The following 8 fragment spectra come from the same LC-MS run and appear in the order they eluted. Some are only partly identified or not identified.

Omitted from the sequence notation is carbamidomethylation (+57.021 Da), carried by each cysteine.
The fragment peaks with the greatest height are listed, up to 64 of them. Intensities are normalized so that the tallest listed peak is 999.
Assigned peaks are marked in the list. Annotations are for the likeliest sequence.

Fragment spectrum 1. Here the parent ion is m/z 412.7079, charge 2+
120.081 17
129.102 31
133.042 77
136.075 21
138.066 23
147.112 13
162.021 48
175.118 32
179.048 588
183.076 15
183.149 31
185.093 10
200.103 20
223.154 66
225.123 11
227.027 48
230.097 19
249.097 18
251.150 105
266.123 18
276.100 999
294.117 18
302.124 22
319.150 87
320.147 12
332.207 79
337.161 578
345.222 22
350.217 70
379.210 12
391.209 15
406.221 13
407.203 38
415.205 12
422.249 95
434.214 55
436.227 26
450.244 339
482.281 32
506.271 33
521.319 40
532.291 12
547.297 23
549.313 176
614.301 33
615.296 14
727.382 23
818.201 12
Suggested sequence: unassigned

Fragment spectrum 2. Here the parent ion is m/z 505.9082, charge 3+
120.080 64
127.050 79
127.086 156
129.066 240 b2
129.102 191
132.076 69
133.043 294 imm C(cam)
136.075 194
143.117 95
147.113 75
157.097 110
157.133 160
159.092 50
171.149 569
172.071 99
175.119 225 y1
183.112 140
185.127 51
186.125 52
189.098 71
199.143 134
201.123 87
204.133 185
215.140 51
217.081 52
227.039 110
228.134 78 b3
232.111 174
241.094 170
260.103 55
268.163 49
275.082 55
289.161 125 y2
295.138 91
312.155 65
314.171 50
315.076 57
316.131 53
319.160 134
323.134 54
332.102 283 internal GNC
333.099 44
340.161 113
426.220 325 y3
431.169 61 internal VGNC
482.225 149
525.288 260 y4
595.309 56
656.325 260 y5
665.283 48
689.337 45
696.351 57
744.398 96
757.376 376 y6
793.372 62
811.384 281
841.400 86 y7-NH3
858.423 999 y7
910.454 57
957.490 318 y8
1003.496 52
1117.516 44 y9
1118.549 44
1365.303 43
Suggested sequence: GAVGNCVTTMVHNR (very strong)
Probable co-eluting peptide: VVDTLYDGK [z=2] - 147.113: y1, 199.143: b2, 204.133: y2, 314.171: b3, 319.160: y3, 482.225: y4, 595.309: y5, 696.351: y6, 811.384: y7, 910.454: y8

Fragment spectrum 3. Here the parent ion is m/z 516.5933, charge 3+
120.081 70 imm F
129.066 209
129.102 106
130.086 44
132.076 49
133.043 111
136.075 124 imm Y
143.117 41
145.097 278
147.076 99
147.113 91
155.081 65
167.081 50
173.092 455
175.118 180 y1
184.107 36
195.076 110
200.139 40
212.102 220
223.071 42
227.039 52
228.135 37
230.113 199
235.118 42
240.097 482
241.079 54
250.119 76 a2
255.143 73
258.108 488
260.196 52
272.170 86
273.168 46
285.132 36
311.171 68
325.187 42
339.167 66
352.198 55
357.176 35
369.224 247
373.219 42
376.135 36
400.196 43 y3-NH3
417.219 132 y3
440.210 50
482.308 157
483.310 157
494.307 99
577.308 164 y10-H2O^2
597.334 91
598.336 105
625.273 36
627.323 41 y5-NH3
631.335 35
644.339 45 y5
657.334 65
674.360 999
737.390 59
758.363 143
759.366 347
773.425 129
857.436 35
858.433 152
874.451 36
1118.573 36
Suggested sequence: NYVHFAATQVQNR (strong)

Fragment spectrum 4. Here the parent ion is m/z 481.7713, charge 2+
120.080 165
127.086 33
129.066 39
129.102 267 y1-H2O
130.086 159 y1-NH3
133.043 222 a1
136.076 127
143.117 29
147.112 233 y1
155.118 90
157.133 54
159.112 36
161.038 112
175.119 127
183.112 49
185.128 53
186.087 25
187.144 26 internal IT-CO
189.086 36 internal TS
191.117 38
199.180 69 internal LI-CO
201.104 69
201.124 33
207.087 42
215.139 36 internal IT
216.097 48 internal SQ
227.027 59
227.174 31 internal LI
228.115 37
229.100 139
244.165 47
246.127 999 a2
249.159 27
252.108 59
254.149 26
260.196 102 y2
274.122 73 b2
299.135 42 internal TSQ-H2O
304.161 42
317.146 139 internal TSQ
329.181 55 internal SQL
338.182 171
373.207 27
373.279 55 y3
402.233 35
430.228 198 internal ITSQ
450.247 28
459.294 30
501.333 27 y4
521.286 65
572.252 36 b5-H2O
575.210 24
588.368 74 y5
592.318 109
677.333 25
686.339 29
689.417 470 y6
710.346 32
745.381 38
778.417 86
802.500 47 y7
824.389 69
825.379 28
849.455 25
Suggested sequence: CITSQLIK (very strong)

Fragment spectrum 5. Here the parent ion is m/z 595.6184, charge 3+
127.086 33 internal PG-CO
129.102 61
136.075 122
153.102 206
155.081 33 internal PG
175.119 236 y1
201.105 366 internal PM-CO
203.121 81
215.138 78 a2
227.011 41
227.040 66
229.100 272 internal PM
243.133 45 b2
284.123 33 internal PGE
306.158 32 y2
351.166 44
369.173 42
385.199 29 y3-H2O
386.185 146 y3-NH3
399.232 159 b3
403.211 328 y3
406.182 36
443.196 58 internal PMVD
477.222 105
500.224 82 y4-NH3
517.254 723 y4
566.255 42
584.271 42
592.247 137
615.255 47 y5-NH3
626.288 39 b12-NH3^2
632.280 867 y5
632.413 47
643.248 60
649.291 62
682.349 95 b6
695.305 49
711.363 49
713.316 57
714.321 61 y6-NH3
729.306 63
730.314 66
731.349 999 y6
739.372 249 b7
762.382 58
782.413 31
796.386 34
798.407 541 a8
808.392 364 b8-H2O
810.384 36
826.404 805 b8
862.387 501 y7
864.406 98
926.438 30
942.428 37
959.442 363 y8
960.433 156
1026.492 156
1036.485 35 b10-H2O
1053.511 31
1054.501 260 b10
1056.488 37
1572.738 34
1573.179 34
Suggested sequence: IERPGEGSPMVDNPMR (very strong)

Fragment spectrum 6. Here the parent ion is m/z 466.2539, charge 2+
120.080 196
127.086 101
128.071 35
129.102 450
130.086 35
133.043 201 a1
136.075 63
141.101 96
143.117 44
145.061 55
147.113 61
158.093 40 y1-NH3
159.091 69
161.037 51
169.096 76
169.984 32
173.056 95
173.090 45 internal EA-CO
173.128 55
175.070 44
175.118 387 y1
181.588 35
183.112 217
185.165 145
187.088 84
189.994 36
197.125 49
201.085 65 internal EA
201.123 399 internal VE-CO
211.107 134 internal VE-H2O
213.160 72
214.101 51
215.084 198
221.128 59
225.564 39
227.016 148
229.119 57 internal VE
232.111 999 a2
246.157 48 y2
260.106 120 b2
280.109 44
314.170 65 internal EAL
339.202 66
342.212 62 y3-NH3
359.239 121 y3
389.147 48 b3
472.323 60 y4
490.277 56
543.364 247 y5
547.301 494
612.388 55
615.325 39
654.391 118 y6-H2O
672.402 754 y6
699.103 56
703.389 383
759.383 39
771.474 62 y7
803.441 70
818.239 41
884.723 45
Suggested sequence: CVEALLAR (very strong)

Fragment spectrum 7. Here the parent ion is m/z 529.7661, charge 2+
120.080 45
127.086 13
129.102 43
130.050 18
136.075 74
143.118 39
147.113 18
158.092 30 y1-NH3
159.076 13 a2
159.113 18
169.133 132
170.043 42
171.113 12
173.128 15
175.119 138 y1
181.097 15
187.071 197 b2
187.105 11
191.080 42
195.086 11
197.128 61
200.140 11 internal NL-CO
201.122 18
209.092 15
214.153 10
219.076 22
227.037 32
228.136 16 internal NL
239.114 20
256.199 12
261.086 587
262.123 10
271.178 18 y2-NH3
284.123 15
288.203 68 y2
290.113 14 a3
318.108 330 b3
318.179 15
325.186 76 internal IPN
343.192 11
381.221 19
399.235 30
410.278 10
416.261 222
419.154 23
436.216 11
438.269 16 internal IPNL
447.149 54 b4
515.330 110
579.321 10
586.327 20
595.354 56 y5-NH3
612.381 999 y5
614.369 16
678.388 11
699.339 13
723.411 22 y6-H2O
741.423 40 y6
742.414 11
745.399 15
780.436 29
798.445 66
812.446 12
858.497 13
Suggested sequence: EGMEIPNLR (moderate); EGMEPINLR (very weak)
These differ by one swap of neighbours.

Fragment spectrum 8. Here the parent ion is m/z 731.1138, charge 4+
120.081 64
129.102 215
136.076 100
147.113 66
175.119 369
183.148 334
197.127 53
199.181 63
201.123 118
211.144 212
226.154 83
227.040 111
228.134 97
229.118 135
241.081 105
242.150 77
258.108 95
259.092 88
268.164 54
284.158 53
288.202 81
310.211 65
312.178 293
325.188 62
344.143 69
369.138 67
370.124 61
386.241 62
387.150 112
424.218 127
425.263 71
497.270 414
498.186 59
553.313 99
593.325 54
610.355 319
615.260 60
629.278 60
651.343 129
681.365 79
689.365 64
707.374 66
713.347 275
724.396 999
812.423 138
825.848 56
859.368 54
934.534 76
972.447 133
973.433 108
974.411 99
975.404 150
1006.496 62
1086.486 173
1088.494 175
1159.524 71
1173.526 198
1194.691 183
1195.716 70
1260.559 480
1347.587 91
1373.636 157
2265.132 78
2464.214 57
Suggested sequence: no reliable match

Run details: Material from Homo sapiens was analysed. Biotinylated HBV rcDNA on streptavidin magnetic beads incubated 5 min with HepG2-NTCP-K7 extract; washed, proteins eluted in 8 M urea, digested; LC-MS/MS on Orbitrap Exploris 480. Sample details: strain: HepG2-NTCP-K7; material: cell extract; time: 5 min; extract: streptavidin bead pull-down, urea elution. Digestion was done with trypsin. The spectra come from Orbitrap Exploris 480, and fragmentation was by HCD.